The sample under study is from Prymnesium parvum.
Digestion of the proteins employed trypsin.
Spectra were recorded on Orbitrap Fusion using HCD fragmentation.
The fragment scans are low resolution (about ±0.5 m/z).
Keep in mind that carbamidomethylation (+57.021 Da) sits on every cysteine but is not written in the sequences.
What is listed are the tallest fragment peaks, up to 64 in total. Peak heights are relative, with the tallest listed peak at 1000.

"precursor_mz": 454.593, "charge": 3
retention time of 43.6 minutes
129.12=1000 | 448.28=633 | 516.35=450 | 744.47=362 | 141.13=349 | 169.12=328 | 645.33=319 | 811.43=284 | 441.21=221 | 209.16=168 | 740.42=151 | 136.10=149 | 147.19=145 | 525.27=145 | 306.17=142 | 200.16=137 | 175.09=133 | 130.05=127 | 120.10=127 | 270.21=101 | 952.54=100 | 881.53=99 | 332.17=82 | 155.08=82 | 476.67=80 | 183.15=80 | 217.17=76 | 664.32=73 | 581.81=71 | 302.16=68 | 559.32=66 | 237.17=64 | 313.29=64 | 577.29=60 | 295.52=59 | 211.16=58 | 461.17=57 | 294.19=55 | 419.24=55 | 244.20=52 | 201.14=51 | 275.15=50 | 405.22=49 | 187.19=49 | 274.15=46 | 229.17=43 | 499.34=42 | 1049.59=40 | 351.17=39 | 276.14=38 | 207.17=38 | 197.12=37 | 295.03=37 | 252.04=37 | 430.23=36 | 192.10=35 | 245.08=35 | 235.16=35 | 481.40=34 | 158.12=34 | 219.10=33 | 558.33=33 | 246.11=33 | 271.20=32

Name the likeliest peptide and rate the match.
AKLPAHVEPMIR (99%)

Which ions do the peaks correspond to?
516.35 y_4; 744.47 y_6; 645.33 y_5; 441.21 y_7^2+; 525.27 y_9^2+; 200.16 b_2; 175.09 y_1; 270.21 y_2-H2O; 952.54 y_8; 881.53 y_7; 476.67 y_8^2+; 183.15 b_2-NH3; 581.81 y_10^2+; 313.29 b_3; 419.24 y_3; 499.34 y_4-NH3; 1049.59 y_9; 481.40 b_5; 158.12 y_1-NH3

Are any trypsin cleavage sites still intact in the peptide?
The sequence shows 1: after K2.

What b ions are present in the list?
b2, b3 and b5.

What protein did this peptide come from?
Citrate synthase (AB1Y20_017497, A0AB34JKF2), residues 148 to 159.